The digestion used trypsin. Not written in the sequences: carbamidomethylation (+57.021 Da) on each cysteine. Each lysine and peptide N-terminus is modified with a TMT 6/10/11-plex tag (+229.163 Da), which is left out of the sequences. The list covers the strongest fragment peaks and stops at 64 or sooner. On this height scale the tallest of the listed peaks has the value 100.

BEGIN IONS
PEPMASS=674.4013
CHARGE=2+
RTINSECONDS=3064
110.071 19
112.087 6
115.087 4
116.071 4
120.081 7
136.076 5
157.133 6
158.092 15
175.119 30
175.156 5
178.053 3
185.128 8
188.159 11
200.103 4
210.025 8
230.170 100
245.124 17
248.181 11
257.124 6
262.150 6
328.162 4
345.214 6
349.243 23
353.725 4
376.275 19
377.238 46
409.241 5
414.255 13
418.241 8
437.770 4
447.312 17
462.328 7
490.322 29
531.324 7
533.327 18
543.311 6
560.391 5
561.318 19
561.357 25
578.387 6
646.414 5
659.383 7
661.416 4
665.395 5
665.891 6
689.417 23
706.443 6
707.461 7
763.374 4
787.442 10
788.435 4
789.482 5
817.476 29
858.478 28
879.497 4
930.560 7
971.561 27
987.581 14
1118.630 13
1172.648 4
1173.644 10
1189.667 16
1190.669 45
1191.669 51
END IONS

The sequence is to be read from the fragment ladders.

At charge 2+, a precursor m/z of 674.4013 gives a neutral mass of 1346.788 Da.

y series (read from the C-terminus; start 19.018, water plus a proton):
y1 175.119: +156.101 = R
y2 262.150: +87.031 = S
y ion 418.241: +156.091 = a gap consistent with R, or G + V
y ion 531.324: +113.083 = L/I
y ion 659.383: +128.059 = Q
y ion 787.442: +128.059 = Q
y ion 858.478: +71.036 = A
y ion 971.561: +113.083 = L/I
The gap from the last y ion to the whole peptide (MH+) is 376.23, which corresponds to F with the terminal +229.16

b ions, from the N-terminus, starting at a proton (1.007):
b1 377.238: +376.231 = F with the terminal +229.16
b2 490.322: +113.084 = L/I
b3 561.357: +71.035 = A
b4 689.417: +128.060 = Q
b5 817.476: +128.059 = Q
b6 930.560: +113.084 = L/I
b7 987.581: +57.021 = G
MH+ - H2O - last b ion: 342.20 = a gap, left open

From b 987.581, y 262.150 and the neutral mass: 99.07 = V

Matched peptide: FIAQQLGVSR. Calculated mass: 1346.787 Da. The masses do not tell L from I, so that choice is not read from the ladders.

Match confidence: 0.99
Annotated peaks: 175.119 is y1; 262.150 is y2; 418.241 is y4; 531.324 is y5; 659.383 is y6; 787.442 is y7; 858.478 is y8; 971.561 is y9; 377.238 is b1; 490.322 is b2; 561.357 is b3; 689.417 is b4; 817.476 is b5; 930.560 is b6; 987.581 is b7; 158.092 is y1-17; 245.124 is y2-17; 349.243 is a1; 462.328 is a2; 789.482 is a5; 665.395 is precursor-18(2+); 665.891 is precursor-17(2+); 157.133 is int IA-28; 185.128 is int IA; 200.103 is int AQ; 257.124 is int QQ; 328.162 is int AQQ; 112.087 is immonium R-17; 120.081 is immonium F; 230.170 is cleaved tag